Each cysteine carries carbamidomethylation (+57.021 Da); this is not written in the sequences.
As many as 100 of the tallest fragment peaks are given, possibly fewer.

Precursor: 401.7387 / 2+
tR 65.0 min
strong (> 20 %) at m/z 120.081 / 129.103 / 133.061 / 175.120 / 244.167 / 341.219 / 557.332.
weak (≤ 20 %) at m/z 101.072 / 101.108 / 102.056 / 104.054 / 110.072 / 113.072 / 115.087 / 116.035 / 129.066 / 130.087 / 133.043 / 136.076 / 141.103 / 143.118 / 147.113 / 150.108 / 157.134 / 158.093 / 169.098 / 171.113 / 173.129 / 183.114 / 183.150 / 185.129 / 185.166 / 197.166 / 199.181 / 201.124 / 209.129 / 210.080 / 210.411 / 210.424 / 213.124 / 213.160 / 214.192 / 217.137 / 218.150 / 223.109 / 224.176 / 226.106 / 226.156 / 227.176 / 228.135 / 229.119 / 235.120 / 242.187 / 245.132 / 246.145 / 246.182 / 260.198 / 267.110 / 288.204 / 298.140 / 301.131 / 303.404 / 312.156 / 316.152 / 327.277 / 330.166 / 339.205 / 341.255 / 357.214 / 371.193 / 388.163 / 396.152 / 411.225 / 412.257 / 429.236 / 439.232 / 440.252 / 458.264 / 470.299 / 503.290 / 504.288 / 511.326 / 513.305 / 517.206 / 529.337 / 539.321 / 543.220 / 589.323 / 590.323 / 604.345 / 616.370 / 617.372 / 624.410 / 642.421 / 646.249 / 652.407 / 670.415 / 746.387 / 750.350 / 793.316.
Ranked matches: {"KLDTVIN": "98%"}
Molecular formula: C35H63N9O12 | Monoisotopic mass: 801.4596 Da | Precursor mass error: +4.0 ppm | Share of listed intensity explained: 37% | Bond coverage: 5 of 6 | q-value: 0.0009
Peak annotations: 101.108 a1; 116.035 y1-17; 133.061 y1; 214.192 a2; 224.176 b2-18; 228.135 y2-18; 229.119 y2-17; 242.187 b2; 246.145 y2; 298.140 int(DTV-18); 312.156 int(LDT-18); 316.152 int(DTV); 330.166 int(LDT); 339.205 b3-18; 357.214 b3; 429.236 y4-17; 440.252 b4-18; 458.264 b4; 529.337 a5; 539.321 b5-18; 557.332 b5; 642.421 a6; 652.407 b6-18; 670.415 b6

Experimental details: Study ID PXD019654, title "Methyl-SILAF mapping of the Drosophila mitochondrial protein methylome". Origin (species): Drosophila melanogaster. The study maps mitochondrial protein methylation in Drosophila larvae using stable isotope labelling of amino acids in flies (methyl-SILAF) on holidic food. These runs appear to test whether folate species contribute methyl groups to proteins: larvae were fed heavy-labelled serine and total lysates were compared with a background run. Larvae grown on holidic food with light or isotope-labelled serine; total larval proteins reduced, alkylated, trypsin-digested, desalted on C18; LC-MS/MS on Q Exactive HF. Cleaved with trypsin. Fragmented by HCD.